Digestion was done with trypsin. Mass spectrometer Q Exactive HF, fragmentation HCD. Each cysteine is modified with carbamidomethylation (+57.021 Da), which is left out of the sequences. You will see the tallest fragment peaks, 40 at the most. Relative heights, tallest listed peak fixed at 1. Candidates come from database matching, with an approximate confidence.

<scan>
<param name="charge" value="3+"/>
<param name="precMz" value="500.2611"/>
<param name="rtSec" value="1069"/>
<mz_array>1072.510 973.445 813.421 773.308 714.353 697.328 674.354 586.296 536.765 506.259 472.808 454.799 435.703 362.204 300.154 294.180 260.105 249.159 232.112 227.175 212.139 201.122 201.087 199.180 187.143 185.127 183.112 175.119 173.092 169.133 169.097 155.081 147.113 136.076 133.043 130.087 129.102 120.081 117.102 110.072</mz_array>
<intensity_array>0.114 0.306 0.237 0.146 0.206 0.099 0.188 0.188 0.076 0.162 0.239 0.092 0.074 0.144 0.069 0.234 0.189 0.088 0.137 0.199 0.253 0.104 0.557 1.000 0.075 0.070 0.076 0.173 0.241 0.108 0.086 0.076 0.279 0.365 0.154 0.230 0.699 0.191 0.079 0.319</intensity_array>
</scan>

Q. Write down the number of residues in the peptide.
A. 13 amino acid residues.

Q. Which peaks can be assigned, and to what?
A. imm. H at 110.072; y1-H2O at 129.102; y1-NH3 at 130.087; imm. C(cam) at 133.043; y1 at 147.113; y3-NH3^2 at 173.092; int(IA) at 185.127; a2 at 199.180; int(AE) at 201.087; b2 at 227.175; int(VC-CO) at 232.112; int(VC) at 260.105; int(AEV) at 300.154; y3 at 362.204; y9^2 at 536.765; y5 at 586.296; y6-NH3 at 697.328; y6 at 714.353; y7 at 813.421; y8 at 973.445

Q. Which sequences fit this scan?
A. LIAEVCVQSHSQK
Conf.: 0.99
Other possibilities: none

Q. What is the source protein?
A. 40S ribosomal protein S25 (PF3D7_1421200, Q8ILN8), residues 87 to 99.

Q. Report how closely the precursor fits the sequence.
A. With a calculated m/z of 500.2609, the error comes to +0.3 ppm.

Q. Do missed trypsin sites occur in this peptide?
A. Missed cleavages: none.

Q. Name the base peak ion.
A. Peak m/z 199.180 -> a2: the first 2 residues (LI), charge 1+, minus CO.